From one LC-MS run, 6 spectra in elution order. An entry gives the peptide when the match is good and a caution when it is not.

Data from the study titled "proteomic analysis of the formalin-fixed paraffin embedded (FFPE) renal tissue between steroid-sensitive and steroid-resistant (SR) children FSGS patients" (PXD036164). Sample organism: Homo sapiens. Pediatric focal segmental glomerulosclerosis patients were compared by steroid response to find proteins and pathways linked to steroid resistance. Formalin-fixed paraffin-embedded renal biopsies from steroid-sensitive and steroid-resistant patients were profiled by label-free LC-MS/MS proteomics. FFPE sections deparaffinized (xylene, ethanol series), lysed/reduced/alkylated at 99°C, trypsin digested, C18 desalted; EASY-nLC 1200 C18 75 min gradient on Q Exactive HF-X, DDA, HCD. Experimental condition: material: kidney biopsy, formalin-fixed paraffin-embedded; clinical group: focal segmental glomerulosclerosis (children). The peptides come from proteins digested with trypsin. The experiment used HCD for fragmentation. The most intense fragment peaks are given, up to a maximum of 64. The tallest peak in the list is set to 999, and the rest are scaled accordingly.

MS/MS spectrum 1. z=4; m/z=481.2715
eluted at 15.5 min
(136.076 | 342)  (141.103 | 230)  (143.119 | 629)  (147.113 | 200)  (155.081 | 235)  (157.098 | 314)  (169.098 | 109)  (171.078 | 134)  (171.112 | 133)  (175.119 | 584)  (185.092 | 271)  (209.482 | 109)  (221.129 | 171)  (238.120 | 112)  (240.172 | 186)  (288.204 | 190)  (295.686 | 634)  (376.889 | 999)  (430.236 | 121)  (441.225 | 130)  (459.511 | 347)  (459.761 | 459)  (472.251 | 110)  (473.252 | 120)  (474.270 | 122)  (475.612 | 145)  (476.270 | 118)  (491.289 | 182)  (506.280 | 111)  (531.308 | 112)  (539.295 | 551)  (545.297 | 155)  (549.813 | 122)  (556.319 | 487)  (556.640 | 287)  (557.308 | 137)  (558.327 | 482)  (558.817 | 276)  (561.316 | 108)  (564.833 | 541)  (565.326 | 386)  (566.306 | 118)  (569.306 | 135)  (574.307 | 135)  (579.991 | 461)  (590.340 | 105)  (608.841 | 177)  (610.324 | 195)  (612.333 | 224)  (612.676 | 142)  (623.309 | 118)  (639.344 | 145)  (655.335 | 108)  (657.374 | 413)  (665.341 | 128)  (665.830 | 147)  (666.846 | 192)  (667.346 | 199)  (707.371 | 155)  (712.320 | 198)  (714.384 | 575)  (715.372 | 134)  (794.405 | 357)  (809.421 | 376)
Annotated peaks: 157.098 [a2], 175.119 [y1], 185.092 [b2], 238.120 [b3-H2O], 295.686 [y5++], 376.889 [y10+++], 430.236 [y8++], 459.511 [y17++++], 459.761 [y17++++ M+1], 472.251 [internal-SDLR], 474.270 [y4-NH3], 491.289 [y4], 556.319 [y15+++], 564.833 [y10++], 569.306 [internal-PSDLR], 579.991 [y16+++], 612.333 [y17+++], 666.846 [b13++], 667.346 [b13++ M+1], 707.371 [b14-H2O++], 714.384 [y13++], 794.405 [b8]
Top candidate: SPAPK[+14.0157]PSDLRPGDVSSK[+14.0157]R, probability 0.85
Intensity explained: 47% | Backbone bonds with an ion: 9 of 17 | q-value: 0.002 | Taxon: Homo sapiens | Residues whose order the peaks leave open: P4-K5, P6-D8, L9-R10, P11-D13, S15-K17

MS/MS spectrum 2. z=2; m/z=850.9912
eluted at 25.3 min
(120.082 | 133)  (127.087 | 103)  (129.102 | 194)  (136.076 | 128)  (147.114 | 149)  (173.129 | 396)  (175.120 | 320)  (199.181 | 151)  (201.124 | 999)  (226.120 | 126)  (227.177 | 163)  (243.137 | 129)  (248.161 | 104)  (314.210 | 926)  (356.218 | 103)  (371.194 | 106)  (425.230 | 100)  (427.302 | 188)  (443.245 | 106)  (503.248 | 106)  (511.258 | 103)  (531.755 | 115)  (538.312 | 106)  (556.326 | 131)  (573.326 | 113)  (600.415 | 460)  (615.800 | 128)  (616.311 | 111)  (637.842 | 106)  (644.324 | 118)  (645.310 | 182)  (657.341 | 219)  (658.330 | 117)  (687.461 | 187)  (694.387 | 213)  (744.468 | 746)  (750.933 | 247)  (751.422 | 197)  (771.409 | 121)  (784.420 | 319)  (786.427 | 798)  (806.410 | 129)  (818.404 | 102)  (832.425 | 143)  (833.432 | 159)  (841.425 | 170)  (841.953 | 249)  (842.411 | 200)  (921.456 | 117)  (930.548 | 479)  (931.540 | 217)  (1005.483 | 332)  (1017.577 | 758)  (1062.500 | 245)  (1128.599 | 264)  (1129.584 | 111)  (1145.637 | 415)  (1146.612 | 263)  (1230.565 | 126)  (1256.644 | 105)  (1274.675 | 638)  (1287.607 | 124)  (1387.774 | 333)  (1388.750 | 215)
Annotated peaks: 129.102 [y1-H2O], 147.114 [y1], 173.129 [a2], 199.181 [internal-II-CO], 201.124 [b2], 227.177 [internal-II], 243.137 [internal-IE], 248.161 [y2], 314.210 [b3], 356.218 [internal-IIE], 371.194 [internal-IEQ], 427.302 [b4], 556.326 [b5], 573.326 [y10++], 600.415 [y5], 637.842 [y11++], 694.387 [y12++], 744.468 [y7], 750.933 [y13++], 930.548 [y8], 1017.577 [y9], 1128.599 [y10-NH3], 1145.637 [y10], 1256.644 [y11-H2O], 1274.675 [y11], 1387.774 [y12]
Top candidate: TVIIEQSWGSPK[+28.0313]VTK, probability 0.85
Intensity explained: 56% | Backbone bonds with an ion: 10 of 14 | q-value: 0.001 | Taxon: Homo sapiens | Residues whose order the peaks leave open: T1-V2, G9-S10, P11-V13

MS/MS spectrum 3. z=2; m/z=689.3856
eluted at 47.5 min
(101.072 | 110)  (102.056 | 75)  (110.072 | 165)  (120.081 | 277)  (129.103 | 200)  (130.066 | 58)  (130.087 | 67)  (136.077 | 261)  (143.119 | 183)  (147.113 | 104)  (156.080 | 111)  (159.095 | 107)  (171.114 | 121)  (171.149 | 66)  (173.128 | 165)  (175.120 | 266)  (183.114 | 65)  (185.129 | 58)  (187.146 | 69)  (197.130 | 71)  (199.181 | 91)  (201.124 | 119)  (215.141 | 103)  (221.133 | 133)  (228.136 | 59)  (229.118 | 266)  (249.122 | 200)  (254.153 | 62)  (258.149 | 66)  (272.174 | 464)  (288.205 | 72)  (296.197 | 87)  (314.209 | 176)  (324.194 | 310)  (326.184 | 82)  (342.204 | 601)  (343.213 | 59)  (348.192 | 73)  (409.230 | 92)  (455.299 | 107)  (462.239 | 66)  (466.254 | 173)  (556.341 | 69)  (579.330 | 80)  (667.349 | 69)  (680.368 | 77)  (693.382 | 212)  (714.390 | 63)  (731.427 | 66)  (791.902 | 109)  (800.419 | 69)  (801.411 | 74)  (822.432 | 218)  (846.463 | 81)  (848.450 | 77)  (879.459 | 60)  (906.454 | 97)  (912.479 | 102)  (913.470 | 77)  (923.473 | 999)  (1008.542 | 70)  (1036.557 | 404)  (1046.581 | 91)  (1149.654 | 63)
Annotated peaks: 102.056 [immonium E], 110.072 [immonium H], 143.119 [internal-LG-CO], 171.114 [internal-LG], 175.120 [y1], 187.146 [internal-TL-CO], 197.130 [internal-TL-H2O], 201.124 [a2], 215.141 [internal-TL], 228.136 [internal-NL], 229.118 [b2], 272.174 [y2], 314.209 [a3], 324.194 [b3-H2O], 342.204 [b3], 409.230 [y3], 462.239 [y8++], 466.254 [y4], 556.341 [b5], 579.330 [y5], 680.368 [parent-H2O++], 693.382 [y6], 822.432 [y7], 906.454 [y8-NH3], 923.473 [y8], 1036.557 [y9], 1149.654 [y10]
Top candidate: [+27.9949]-VTLITENLGHPR, probability 0.90
Intensity explained: 60% | Backbone bonds with an ion: 10 of 11 | Taxon: Homo sapiens | Residues whose order the peaks leave open: V1-T2

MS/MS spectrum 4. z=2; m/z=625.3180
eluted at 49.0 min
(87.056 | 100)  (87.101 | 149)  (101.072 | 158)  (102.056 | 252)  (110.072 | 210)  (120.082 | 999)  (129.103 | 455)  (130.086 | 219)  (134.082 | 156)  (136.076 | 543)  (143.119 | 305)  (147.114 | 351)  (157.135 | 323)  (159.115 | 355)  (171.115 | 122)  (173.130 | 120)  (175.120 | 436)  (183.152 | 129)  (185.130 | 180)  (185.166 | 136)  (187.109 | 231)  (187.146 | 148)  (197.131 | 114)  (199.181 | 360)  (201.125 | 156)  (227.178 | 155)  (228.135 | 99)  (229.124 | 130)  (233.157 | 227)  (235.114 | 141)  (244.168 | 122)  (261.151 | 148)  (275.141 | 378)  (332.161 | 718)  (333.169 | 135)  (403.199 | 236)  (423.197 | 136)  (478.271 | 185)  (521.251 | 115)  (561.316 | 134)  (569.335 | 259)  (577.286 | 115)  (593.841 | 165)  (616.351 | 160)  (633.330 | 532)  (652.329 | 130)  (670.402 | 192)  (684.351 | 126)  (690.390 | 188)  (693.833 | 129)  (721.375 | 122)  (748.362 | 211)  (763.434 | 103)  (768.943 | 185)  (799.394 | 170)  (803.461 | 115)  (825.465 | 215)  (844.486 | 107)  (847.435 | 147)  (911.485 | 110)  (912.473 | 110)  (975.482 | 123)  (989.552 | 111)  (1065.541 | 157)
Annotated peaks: 102.056 [immonium E], 120.082 [immonium F], 129.103 [y1-H2O], 130.086 [y1-NH3], 147.114 [y1], 228.135 [internal-VGA], 275.141 [b2], 332.161 [b3], 403.199 [b4], 423.197 [y3], 569.335 [y5-CH4SO], 633.330 [y5], 748.362 [y6], 847.435 [y7], 911.485 [y9-CH4SO], 975.482 [y9]
Top candidate: [+27.9949]-FVGAVDPIM[+15.9949]EK, probability 0.85
Intensity explained: 38% | Backbone bonds with an ion: 7 of 10 | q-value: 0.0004 | Taxon: Homo sapiens | Residues whose order the peaks leave open: F1-V2, P7-I8, M9-E10

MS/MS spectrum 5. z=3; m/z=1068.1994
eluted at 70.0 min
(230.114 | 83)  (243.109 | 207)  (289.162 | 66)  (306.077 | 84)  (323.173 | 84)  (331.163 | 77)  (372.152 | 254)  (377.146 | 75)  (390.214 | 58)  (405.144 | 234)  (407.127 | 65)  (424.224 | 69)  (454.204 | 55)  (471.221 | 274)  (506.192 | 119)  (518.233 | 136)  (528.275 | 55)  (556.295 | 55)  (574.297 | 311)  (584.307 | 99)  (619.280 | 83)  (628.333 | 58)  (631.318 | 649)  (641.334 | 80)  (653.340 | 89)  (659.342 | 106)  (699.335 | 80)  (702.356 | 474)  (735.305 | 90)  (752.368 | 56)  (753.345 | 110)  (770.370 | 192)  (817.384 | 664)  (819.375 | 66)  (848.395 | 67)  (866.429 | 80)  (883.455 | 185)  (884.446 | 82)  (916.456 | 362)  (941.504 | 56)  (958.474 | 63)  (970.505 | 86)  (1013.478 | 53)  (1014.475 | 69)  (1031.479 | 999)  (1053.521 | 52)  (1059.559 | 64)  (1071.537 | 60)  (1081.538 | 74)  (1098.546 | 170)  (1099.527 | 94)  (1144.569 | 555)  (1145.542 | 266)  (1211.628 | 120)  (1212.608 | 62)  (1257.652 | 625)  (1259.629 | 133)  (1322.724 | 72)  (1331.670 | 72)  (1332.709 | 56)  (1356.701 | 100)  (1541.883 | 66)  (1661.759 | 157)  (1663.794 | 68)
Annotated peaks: 230.114 [internal-TQ], 243.109 [b2], 289.162 [y2], 306.077 [internal-PGC[+47.9847]], 331.163 [internal-TQT], 372.152 [b3], 390.214 [y3], 405.144 [internal-PGC[+47.9847]V], 407.127 [internal-TPGC[+47.9847]], 471.221 [b4], 518.233 [internal-PGC[+47.9847]VL], 574.297 [y5], 584.307 [b5], 631.318 [y6], 699.335 [b6], 702.356 [y7], 752.368 [b7-H2O], 753.345 [b7-NH3], 770.370 [b7], 817.384 [y8], 866.429 [b8-NH3], 883.455 [b8], 916.456 [y9], 1013.478 [y10-H2O], 1031.479 [y10], 1098.546 [b11], 1144.569 [y11], 1211.628 [b12], 1257.652 [y12]
Top candidate: NQEVIDAISGAITQTPGC[+47.9847]VLLDVDAGPSTNR, probability 0.85
Intensity explained: 72% | Backbone bonds with an ion: 19 of 30 | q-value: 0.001 | Taxon: Homo sapiens | Residues whose order the peaks leave open: N1-Q2, S9-A11, T13-V19, P27-S28, N30-R31

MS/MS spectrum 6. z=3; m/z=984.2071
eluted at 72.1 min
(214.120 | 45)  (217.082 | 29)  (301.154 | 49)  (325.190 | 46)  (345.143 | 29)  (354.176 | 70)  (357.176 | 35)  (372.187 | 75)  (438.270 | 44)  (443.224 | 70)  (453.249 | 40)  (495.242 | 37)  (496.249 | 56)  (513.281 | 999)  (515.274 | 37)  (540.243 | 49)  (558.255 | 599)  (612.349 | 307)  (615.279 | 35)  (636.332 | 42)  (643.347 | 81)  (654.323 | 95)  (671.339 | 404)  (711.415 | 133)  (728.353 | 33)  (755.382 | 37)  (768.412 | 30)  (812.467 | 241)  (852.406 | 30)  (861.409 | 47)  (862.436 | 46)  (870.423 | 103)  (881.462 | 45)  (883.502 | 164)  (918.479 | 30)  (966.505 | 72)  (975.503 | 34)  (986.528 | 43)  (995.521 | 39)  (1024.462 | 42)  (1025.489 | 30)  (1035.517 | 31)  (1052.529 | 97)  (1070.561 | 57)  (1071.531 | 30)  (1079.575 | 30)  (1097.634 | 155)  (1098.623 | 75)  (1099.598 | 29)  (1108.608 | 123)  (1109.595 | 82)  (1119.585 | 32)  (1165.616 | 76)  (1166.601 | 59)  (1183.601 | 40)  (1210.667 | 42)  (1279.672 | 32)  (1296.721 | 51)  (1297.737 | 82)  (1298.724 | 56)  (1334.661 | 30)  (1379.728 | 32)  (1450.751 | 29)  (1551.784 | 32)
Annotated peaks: 214.120 [b2], 217.082 [internal-SE], 301.154 [b3], 325.190 [internal-PIN], 345.143 [internal-SAAD], 354.176 [b4-H2O], 372.187 [b4], 438.270 [internal-IPIN], 443.224 [b5], 496.249 [y5-NH3], 513.281 [y5], 540.243 [b6-H2O], 558.255 [b6], 612.349 [y6], 643.347 [a7], 671.339 [b7], 711.415 [y7], 812.467 [y8], 883.502 [y9], 995.521 [b10], 1097.634 [y11], 1108.608 [b11], 1297.737 [y13]
Top candidate: [+57.0215]-VGSAADIPINISETDLSLLTATVVPPSGR, probability 0.75